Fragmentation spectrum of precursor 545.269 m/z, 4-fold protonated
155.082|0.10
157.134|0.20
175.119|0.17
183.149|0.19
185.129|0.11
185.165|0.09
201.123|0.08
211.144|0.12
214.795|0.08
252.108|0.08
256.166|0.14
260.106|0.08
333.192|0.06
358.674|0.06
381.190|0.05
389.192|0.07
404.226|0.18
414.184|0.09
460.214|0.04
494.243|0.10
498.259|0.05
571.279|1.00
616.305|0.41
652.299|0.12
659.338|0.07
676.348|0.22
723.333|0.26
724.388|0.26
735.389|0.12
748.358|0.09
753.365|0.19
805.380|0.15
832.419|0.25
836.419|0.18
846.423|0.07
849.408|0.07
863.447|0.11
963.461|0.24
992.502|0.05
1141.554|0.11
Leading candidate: MQGPPSQTPLPGPHHPDQTR 90%
Modifications: none; Chemical formula: C93H144N30O29S; Matched intensity: 50%; Bond coverage: 9 of 19; Protein match: E3 ubiquitin-protein ligase Hakai (Cbll1, Q9JIY2); Species: Mus musculus; Order taken from the database: M1-Q2, G3-P4, P5-T8, P9-L10, P11-G12, P13-H14, P16-D17, Q18-T19
Annotated peaks: y1 = 175.119 | y3 = 404.226 | y5 = 616.305 | y6 = 753.365 | y8^2 = 494.243 | y10 = 1141.554 | y10^2 = 571.279 | y10^3 = 381.190 | y12^2 = 676.348 | b2 = 260.106 | b4 = 414.184 | internal GP = 155.082 | internal PL-CO = 183.149 | internal PL = 211.144 | internal PGPH = 389.192

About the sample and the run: In terms of species, the sample is from Mus musculus. Sample conditions: material: nuclear extract; extract: GFP-trap immunoprecipitate. Proteins were cut into peptides with trypsin. For these measurements the instrument was Q Exactive HF-X and fragmentation was done by HCD.